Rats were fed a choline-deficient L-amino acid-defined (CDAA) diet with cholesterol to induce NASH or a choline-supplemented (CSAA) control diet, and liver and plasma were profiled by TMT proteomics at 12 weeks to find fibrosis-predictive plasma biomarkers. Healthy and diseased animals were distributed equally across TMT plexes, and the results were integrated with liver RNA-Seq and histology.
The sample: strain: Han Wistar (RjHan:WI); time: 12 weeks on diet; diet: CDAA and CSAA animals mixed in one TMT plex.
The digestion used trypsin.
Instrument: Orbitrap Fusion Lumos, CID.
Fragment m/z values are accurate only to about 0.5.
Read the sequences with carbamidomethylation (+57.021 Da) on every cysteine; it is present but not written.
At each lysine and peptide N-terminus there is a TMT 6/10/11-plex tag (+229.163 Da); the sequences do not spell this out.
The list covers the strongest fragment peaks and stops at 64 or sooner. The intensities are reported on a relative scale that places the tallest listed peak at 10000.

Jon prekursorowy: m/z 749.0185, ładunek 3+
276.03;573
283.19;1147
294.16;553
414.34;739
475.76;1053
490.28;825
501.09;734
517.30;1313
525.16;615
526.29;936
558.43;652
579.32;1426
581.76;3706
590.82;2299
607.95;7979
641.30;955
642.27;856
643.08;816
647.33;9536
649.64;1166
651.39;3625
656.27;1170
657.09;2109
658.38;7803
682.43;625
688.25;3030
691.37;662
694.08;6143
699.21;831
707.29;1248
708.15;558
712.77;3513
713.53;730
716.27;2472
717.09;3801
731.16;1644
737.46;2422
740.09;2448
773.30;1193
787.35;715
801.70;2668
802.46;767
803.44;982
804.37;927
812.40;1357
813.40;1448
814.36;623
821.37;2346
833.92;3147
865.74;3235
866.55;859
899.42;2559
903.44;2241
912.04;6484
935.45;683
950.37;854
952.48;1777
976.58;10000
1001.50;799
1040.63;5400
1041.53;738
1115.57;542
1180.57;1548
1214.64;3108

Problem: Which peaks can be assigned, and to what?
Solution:
  294.16 y2
  579.32 y4
  707.29 y5
  821.37 y6
  952.48 y7
  899.42 y14(2+)
  803.44 b5
  950.37 b6
  1180.57 b8
  590.82 b8(2+)
  647.33 b9(2+)
  712.77 b10(2+)
  833.92 b12(2+)
  912.04 b13(2+)
  976.58 b14(2+)
  1040.63 b15(2+)
  276.03 y2-H2O
  935.45 y7-NH3
  656.27 b4-H2O
  581.76 b8-H2O(2+)
  517.30 a3
  708.15 y5+i

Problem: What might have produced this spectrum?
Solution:
- MSPEEFTEIMNQREQF [0.99]

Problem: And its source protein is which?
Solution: Hydroxymethylglutaryl-CoA synthase, mitochondrial (Hmgcs2, P22791), residues 455 to 470.

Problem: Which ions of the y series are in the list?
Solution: y2, y4, y5, y6, y7 and y14.

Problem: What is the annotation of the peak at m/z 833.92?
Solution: The annotation at m/z 833.92 is b12(2+), which stands for the first 12 residues (MSPEEFTEIMNQ), charge 2+.